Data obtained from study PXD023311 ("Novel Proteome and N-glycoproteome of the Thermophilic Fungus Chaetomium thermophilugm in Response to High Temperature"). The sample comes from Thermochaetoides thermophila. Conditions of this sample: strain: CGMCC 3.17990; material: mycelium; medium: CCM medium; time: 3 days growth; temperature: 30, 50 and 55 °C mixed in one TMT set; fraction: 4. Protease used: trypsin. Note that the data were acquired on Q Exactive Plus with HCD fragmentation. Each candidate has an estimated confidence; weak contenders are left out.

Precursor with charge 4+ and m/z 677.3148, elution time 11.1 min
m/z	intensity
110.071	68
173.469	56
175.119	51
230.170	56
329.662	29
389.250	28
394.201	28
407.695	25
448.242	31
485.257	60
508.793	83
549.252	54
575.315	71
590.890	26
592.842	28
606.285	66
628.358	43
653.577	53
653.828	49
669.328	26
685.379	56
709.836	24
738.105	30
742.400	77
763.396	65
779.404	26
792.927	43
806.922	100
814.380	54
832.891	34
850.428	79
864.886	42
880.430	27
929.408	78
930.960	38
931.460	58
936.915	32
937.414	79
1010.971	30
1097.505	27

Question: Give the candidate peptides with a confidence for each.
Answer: (tmt)-M(ox)GDHC(cam)TSDRPTPAGQSSTGEITR
Est. probability: 99%

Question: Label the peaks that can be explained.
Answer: imm. H 110.071; y1 175.119; cleaved tag 230.170; y3 389.250; b3-CH4SO 485.257; b3 549.252; y5 575.315; y7 763.396; y15^2 779.404; y8 850.428; b14^2 864.886; y17^2 880.430; y18^2 930.960; y18^2+i 931.460; y19^2 1010.971

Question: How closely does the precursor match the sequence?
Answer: The m/z should be 677.3157 in theory, so the error is -1.3 ppm.

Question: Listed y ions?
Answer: y1, y3, y5, y7, y8, y15, y17, y18 and y19.

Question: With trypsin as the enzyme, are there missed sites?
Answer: Zero missed sites.